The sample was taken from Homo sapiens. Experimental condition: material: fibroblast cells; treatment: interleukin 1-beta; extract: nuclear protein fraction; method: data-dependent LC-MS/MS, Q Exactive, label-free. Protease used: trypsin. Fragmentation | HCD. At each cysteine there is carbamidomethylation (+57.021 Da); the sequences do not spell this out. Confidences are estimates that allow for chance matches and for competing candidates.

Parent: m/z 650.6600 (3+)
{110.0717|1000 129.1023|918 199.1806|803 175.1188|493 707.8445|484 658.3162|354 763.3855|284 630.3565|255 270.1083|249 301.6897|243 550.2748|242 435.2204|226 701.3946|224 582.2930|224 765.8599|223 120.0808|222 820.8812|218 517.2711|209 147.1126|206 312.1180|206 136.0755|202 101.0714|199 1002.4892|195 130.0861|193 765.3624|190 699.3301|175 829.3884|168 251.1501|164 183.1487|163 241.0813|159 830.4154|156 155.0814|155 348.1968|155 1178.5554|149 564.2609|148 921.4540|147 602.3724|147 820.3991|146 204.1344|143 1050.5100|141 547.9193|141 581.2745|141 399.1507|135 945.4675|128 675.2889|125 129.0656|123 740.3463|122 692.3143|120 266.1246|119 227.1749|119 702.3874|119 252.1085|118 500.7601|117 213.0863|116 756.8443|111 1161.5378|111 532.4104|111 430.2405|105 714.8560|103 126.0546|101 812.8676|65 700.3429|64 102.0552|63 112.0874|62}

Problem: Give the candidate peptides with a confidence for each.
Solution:
* (pyro)-QEALPLHQETKQESGSGK (99%)

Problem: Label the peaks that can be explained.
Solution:
* 101.0714 = imm Q
* 102.0552 = imm E
* 110.0717 = imm H
* 129.1023 = y1-H2O
* 130.0861 = y1-NH3
* 147.1126 = y1
* 204.1344 = y2
* 213.0863 = a2
* 241.0813 = b2
* 312.1180 = b3
* 435.2204 = y5
* 564.2609 = y6
* 581.2745 = y11-NH3²⁺
* 658.3162 = y12²⁺
* 675.2889 = y7-NH3
* 692.3143 = y7
* 714.8560 = y13²⁺
* 763.3855 = y14²⁺
* 830.4154 = b15²⁺
* 921.4540 = y9
* 1050.5100 = y10
* 1161.5378 = y11-NH3
* 1178.5554 = y11
Likely interfering peptide: AEPGDEALSPASR/2 at m/z 650.31, with y1 175.1188, y4 430.2405, y5 517.2711, y6 630.3565, y7 701.3946, y9 945.4675, y10 1002.4892